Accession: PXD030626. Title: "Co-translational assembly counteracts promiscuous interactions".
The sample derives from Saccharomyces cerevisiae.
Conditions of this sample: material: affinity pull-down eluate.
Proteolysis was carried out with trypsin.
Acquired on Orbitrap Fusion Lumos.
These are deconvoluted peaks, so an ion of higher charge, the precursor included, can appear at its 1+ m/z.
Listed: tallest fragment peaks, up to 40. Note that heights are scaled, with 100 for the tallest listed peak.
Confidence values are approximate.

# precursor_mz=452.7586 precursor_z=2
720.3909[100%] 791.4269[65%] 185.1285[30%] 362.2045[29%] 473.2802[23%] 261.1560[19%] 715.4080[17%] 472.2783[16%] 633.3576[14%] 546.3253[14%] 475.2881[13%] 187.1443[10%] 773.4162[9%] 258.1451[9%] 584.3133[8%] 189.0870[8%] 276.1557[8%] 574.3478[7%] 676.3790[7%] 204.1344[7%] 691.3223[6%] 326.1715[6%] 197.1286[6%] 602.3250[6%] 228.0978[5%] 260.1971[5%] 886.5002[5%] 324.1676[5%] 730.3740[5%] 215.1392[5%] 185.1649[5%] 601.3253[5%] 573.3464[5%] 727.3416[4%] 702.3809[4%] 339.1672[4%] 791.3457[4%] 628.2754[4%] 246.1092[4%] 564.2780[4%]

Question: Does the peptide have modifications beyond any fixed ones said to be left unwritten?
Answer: No.

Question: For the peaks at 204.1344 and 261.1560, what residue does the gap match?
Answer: Peak-to-peak difference 57.0216; matches glycine (G), residue mass 57.0215.

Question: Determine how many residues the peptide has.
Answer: It contains 10 residues.

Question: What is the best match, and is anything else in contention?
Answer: IASSALTGGK
Confidence: firm, 99%

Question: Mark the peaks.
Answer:
185.1285 b2
187.1443 int(LT-CO)
197.1286 int(LT-H2O)
204.1344 y2
215.1392 int(LT)
228.0978 int(ASS-H2O)
246.1092 int(ASS)
261.1560 y3
362.2045 y4
475.2881 y5
546.3253 y6
633.3576 y7
702.3809 y8-H2O
720.3909 y8
773.4162 y9-H2O
791.4269 y9